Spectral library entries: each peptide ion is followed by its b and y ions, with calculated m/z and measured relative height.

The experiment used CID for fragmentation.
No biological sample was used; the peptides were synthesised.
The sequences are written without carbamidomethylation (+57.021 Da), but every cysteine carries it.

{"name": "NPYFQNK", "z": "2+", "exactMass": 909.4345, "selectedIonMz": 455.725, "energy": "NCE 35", "ms2": [[147.113, 2, "y1"], [212.103, 8, "b2"], [261.156, 7, "y2"], [350.177, 32, "y5++"], [375.166, 16, "b3"], [389.214, 16, "y3"], [398.703, 100, "y6++"], [522.235, 5, "b4"], [536.283, 35, "y4"], [650.293, 4, "b5"], [699.346, 37, "y5"], [764.336, 5, "b6"], [796.399, 4, "y6"]]}

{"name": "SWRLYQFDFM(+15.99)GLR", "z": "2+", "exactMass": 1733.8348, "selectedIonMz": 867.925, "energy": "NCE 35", "ms2": [[274.119, 1, "b2"], [288.203, 1, "y2"], [345.224, 2, "y3"], [430.220, 4, "b3"], [451.215, 1, "y7++"], [491.251, 1, "b7++"], [492.260, 1, "y4"], [515.245, 1, "y8++"], [543.304, 1, "b4"], [548.764, 1, "b8++"], [596.776, 1, "y9++"], [622.298, 2, "b9++"], [639.328, 43, "y5"], [653.318, 1, "y10++"], [695.816, 1, "b10++"], [706.367, 3, "b5"], [724.327, 1, "b11++"], [731.369, 1, "y11++"], [754.355, 3, "y6"], [824.409, 3, "y12++"], [901.424, 3, "y7"], [981.494, 4, "b7"], [1029.482, 4, "y8"], [1096.521, 100, "b8"], [1192.546, 4, "y9"], [1243.589, 5, "b9"], [1305.630, 5, "y10"], [1390.625, 1, "b10"], [1447.646, 1, "b11"], [1461.731, 1, "y11"], [1560.730, 2, "b12"]]}

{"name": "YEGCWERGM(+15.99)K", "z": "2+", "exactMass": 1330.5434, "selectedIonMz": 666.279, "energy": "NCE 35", "ms2": [[293.113, 14, "b2"], [294.148, 3, "y2"], [350.135, 4, "b3"], [351.170, 5, "y3"], [491.715, 7, "y7++"], [507.271, 19, "y4"], [510.165, 3, "b4"], [519.709, 2, "b8++"], [520.226, 100, "y8++"], [584.747, 13, "y9++"], [593.226, 7, "b9++"], [636.313, 26, "y5"], [696.245, 3, "b5"], [822.393, 19, "y6"], [825.287, 6, "b6"], [981.388, 10, "b7"], [982.423, 10, "y7"], [1038.410, 4, "b8"], [1039.445, 26, "y8"], [1168.487, 3, "y9"], [1185.445, 12, "b9"]]}

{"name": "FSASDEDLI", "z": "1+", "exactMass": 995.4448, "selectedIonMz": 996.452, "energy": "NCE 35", "ms2": [[306.145, 1, "b3"], [360.213, 2, "y3"], [393.177, 2, "b4"], [489.255, 2, "y4"], [508.204, 7, "b5"], [604.282, 3, "y5"], [637.246, 9, "b6"], [691.314, 4, "y6"], [752.273, 37, "b7"], [762.352, 6, "y7"], [849.384, 2, "y8"], [865.357, 100, "b8"]]}

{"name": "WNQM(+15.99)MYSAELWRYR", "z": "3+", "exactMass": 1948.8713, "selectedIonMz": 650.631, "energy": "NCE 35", "ms2": [[247.645, 1, "y3++"], [301.130, 8, "b2"], [338.182, 2, "y2"], [340.685, 1, "y4++"], [397.227, 9, "y5++"], [429.188, 4, "b3"], [461.748, 4, "y6++"], [494.283, 1, "y3"], [497.267, 7, "y7++"], [540.783, 12, "y8++"], [576.224, 7, "b4"], [622.315, 41, "y9++"], [680.363, 2, "y4"], [687.835, 33, "y10++"], [707.264, 1, "b5"], [761.352, 50, "y11++"], [793.447, 23, "y5"], [825.382, 100, "y12++"], [870.327, 2, "b6"], [882.403, 55, "y13++"], [888.387, 38, "b13++"], [922.489, 1, "y6"], [957.359, 1, "b7"], [993.526, 1, "y7"], [1028.396, 1, "b8"], [1080.558, 1, "y8"], [1157.439, 1, "b9"], [1243.622, 1, "y9"], [1374.662, 1, "y10"]]}

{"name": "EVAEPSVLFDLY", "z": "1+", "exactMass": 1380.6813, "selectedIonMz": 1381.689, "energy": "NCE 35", "ms2": [[410.192, 1, "y3"], [429.198, 2, "b4"], [526.251, 7, "b5"], [557.261, 1, "y4"], [613.283, 5, "b6"], [670.345, 4, "y5"], [712.351, 17, "b7"], [769.413, 3, "y6"], [825.435, 24, "b8"], [856.445, 1, "y7"], [953.498, 90, "y8"], [972.504, 37, "b9"], [1082.540, 17, "y9"], [1087.531, 32, "b10"], [1153.578, 14, "y10"], [1200.615, 100, "b11"], [1252.646, 1, "y11"]]}

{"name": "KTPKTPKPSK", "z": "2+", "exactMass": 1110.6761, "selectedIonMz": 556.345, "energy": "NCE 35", "ms2": [[230.150, 14, "b2"], [234.145, 3, "y2"], [327.203, 6, "b3"], [331.198, 21, "y3"], [391.250, 3, "b7++"], [393.248, 8, "y7++"], [439.777, 5, "b8++"], [441.774, 34, "y8++"], [455.298, 8, "b4"], [459.293, 11, "y4"], [483.293, 62, "b9++"], [492.298, 100, "y9++"], [556.345, 3, "y5"], [653.398, 7, "b6"], [657.393, 13, "y6"], [781.493, 7, "b7"], [785.488, 3, "y7"], [878.546, 2, "b8"], [882.541, 75, "y8"], [965.578, 12, "b9"], [983.588, 15, "y9"]]}

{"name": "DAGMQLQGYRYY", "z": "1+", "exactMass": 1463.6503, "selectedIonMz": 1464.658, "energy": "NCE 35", "ms2": [[501.246, 1, "y3"], [503.192, 1, "b5"], [616.276, 1, "b6"], [664.309, 1, "y4"], [721.330, 1, "y5"], [744.334, 1, "b7"], [801.356, 1, "b8"], [849.389, 1, "y6"], [962.473, 2, "y7"], [964.419, 1, "b9"], [1090.532, 1, "y8"], [1120.520, 8, "b10"], [1221.572, 1, "y9"], [1278.594, 3, "y10"], [1283.584, 4, "b11"], [1349.631, 100, "y11"]]}

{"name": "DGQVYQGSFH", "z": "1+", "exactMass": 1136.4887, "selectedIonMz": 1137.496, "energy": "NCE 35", "ms2": [[390.177, 3, "y3"], [400.183, 2, "b4"], [447.199, 17, "y4"], [563.246, 4, "b5"], [575.257, 7, "y5"], [691.305, 5, "b6"], [738.321, 47, "y6"], [748.326, 5, "b7"], [835.358, 10, "b8"], [837.389, 16, "y7"], [965.448, 12, "y8"], [982.427, 18, "b9"], [1022.469, 100, "y9"]]}

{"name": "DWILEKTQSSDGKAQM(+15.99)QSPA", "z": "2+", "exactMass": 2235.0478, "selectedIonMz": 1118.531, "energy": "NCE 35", "ms2": [[402.198, 1, "y4"], [415.198, 22, "b3"], [528.282, 12, "b4"], [549.234, 4, "y5"], [568.256, 2, "y11++"], [652.312, 2, "b11++"], [657.324, 22, "b5"], [677.292, 7, "y6"], [726.325, 4, "y14++"], [748.329, 8, "y7"], [780.389, 1, "b14++"], [785.419, 9, "b6"], [790.373, 15, "y15++"], [844.418, 9, "b15++"], [854.894, 6, "y16++"], [876.424, 10, "y8"], [886.467, 27, "b7"], [911.436, 20, "y17++"], [917.936, 8, "b16++"], [933.446, 100, "y9"], [967.978, 27, "y18++"], [981.965, 13, "b17++"], [1014.525, 33, "b8"], [1025.481, 59, "b18++"], [1048.473, 17, "y10"], [1061.018, 75, "y19++"], [1074.007, 11, "b19++"], [1101.557, 72, "b9"], [1135.505, 21, "y11"], [1188.589, 12, "b10"], [1222.537, 34, "y12"], [1303.616, 82, "b11"], [1350.595, 7, "y13"], [1360.638, 5, "b12"], [1451.643, 34, "y14"], [1488.733, 32, "b13"], [1559.770, 12, "b14"], [1579.738, 14, "y15"], [1687.829, 17, "b15"], [1708.781, 7, "y16"], [1821.865, 2, "y17"], [1834.864, 4, "b16"], [1962.923, 1, "b17"]]}